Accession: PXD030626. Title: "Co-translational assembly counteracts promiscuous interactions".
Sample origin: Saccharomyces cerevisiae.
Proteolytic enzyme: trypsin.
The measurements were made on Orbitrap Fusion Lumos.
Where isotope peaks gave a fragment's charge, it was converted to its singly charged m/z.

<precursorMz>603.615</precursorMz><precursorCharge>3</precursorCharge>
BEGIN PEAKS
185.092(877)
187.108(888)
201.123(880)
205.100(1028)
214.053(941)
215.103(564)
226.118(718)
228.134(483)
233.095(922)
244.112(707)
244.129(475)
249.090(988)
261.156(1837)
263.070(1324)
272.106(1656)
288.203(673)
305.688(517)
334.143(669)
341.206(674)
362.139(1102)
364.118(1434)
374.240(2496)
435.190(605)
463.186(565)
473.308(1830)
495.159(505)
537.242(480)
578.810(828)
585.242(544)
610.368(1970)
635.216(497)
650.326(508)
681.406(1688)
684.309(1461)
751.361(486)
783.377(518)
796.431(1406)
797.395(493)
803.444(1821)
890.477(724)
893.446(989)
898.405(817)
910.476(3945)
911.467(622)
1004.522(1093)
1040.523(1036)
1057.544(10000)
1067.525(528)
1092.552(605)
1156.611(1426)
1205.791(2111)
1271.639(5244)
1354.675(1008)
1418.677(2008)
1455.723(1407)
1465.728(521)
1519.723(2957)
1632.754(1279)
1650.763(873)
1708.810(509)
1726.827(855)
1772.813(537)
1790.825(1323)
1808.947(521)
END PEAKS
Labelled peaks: 261.156 y2+ +NK | 374.240 y3+ +L | 473.308 y4+ +V | 610.368 y5+ +H | 305.688 y5++ | 681.406 y6+ +A | 341.206 y6++ | 796.431 y7+ +D | 910.476 y8+ +N | 1057.544 y9+ +F | 1156.611 y10+ +V | 578.810 y10++ | 1271.639 y11+ +D | 1418.677 y12+ +M[+15.9949] | 1519.723 y13+ +T | 1650.763 y14+ +M | 244.129 y2-NH3+ | 893.446 y8-NH3+ | 1040.523 y9-NH3+ | 1354.675 y12-CH4SO+ | 1455.723 y13-CH4SO+ | 751.361 y13-H2O++ | 1632.754 y14-H2O+ | 272.106 b3-H2O+ | 635.216 b6-H2O+ | 187.108 int. DV-CO | 205.100 int. TM-CO | 215.103 int. DV | 228.134 int. LN | 233.095 int. TM | 249.090 int. TM[+15.9949] | 263.070 int. M[+15.9949]D | 334.143 int. TMT | 362.139 int. M[+15.9949]DV | 364.118 int. TM[+15.9949]D | 463.186 int. TM[+15.9949]DV | 495.159 int. MTM[+15.9949]D
Best match: GTMTM[+15.9949]DVFNDAHVLNK [good]
Elemental formula: C76H121N21O26S2; Bond coverage: 13 of 15